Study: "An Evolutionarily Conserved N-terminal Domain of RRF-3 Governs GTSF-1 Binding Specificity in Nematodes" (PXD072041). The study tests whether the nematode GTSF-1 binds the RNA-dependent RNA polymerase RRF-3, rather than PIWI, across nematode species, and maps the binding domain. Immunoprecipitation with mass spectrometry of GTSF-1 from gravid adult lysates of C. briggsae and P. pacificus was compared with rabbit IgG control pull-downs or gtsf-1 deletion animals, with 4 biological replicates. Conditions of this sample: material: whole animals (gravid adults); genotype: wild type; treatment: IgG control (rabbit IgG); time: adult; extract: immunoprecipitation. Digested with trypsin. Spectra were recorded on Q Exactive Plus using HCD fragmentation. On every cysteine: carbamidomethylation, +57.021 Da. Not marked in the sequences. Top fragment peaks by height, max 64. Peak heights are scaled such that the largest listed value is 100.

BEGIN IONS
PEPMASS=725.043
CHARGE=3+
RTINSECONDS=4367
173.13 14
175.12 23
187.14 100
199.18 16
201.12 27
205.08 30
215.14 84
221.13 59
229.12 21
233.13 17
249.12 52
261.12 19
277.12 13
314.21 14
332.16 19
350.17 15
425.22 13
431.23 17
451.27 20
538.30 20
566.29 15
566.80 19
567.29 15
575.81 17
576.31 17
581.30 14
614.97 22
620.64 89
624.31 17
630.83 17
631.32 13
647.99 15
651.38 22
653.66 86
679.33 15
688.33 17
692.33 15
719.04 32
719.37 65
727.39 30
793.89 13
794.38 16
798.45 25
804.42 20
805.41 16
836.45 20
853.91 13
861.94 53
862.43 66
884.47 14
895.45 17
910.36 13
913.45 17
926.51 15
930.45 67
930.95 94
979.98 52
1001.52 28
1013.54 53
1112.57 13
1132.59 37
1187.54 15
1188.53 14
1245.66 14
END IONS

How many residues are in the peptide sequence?
Its length is 18 residues.

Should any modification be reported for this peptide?
No reportable modification.

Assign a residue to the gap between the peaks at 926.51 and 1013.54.
The peaks are 87.03 apart, matching serine (S) with residue mass 87.03.

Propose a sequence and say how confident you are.
TIVHDTVEQHSQFILSYR
Certainty: 99%

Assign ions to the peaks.
175.12 y(1); 425.22 y(3); 538.30 y(4); 651.38 y(5); 798.45 y(6); 926.51 y(7); 1013.54 y(8); 575.81 y(9)++; 804.42 y(13)++; 861.94 y(14)++; 930.45 y(15)++; 620.64 y(15)+++; 979.98 y(16)++; 653.66 y(16)+++; 215.14 b(2); 314.21 b(3); 451.27 b(4); 566.29 b(5); 895.45 b(8); 624.31 b(11)++; 688.33 b(12)++; 1132.59 y(9)-H2O; 566.80 y(9)-H2O++; 567.29 y(9)-NH3++; 630.83 y(10)-H2O++; 631.32 y(10)-NH3++; 679.33 b(12)-H2O++; 187.14 a(2); 719.04 parent-H2O+++; 719.37 parent-NH3+++; 173.13 int(TV-CO); 201.12 int(TV); 229.12 int(VE); 576.31 y(9)++ isotope; 862.43 y(14)++ isotope; 930.95 y(15)++ isotope